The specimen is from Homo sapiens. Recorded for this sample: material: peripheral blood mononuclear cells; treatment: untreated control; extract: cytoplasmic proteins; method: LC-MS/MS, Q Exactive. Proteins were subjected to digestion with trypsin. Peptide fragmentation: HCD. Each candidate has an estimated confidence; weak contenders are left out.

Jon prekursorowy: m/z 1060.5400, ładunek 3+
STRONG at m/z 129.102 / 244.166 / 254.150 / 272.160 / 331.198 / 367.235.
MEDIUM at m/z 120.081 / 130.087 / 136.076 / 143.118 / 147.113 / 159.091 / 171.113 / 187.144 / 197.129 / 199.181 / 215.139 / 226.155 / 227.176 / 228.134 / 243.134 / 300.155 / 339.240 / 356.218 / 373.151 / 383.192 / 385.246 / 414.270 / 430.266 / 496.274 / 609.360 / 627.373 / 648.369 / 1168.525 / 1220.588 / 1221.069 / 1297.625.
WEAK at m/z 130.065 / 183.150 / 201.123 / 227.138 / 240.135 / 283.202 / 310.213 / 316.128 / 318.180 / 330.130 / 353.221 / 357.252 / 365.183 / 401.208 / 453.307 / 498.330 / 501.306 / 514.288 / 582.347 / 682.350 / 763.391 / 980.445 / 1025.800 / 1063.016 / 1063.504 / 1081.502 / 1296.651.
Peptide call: GLTLIELWEGLTVDDVQKSTGC(cam)DFAVSPK picked at isotope +1
Probability: 80%
Runners-up: GLTLIELWEGLTVDDVQ(deam)KSTGC(cam)DFAVSPK - 10%
The extra dalton could be deamidation or an isotope peak.
Neutral mass: 3178.598 Da (M+1 peak)
Matched peaks under the best match:
y1	147.11
y2	244.17
y3	331.20
y4	430.27
y5	501.31
y6	648.37
y7	763.39
y9	980.45
y10	1081.50
y11	1168.53
b2	171.11
b3	272.16
b4	385.25
b5	498.33
b6	627.37
y1-H2O	129.10
y1-NH3	130.09
y2-H2O	226.16
y2-NH3	227.14
y10-H2O	1063.50
b3-H2O	254.15
b4-H2O	367.24
b6-H2O	609.36
a2	143.12
a4	357.25
internal-LT-CO	187.14
internal-LT-H2O	197.13
internal-LI-CO	199.18
internal-TV	201.12
internal-LT	215.14
internal-LI	227.18
internal-VQ	228.13
internal-IE	243.13
internal-EGL	300.16
internal-WE	316.13
internal-FAV	318.18
internal-VDD	330.13
internal-LIE	356.22
internal-WEG	373.15
imm F	120.08
imm W	159.09